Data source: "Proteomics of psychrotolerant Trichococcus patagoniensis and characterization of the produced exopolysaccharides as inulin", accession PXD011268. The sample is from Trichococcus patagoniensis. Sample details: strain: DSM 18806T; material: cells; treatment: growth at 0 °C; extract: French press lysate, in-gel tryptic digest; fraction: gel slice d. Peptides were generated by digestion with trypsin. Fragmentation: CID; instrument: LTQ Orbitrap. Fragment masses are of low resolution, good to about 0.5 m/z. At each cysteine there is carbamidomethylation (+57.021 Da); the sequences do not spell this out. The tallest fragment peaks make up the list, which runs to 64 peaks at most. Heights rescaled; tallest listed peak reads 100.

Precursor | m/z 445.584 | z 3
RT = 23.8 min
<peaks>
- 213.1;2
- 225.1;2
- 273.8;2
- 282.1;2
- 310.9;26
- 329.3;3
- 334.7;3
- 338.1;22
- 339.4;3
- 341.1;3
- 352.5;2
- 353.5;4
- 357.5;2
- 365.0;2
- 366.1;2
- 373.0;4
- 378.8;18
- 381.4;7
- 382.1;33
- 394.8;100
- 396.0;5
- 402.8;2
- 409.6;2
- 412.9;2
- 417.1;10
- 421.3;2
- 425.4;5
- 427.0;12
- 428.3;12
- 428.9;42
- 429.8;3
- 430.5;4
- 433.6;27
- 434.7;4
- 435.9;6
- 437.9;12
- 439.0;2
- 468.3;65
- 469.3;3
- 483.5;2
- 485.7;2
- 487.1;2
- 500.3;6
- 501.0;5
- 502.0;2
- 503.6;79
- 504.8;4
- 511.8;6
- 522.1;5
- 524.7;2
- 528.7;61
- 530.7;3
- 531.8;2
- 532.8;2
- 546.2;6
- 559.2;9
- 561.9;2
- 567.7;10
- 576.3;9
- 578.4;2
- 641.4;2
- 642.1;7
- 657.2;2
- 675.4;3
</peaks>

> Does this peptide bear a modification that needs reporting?
Negative.

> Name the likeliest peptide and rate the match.
EAQAFIEAVKTK - high

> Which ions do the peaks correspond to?
338.1 [y6++], 394.8 [y7++], 468.3 [y8++], 503.6 [y9++], 567.7 [y10++], 675.4 [y6]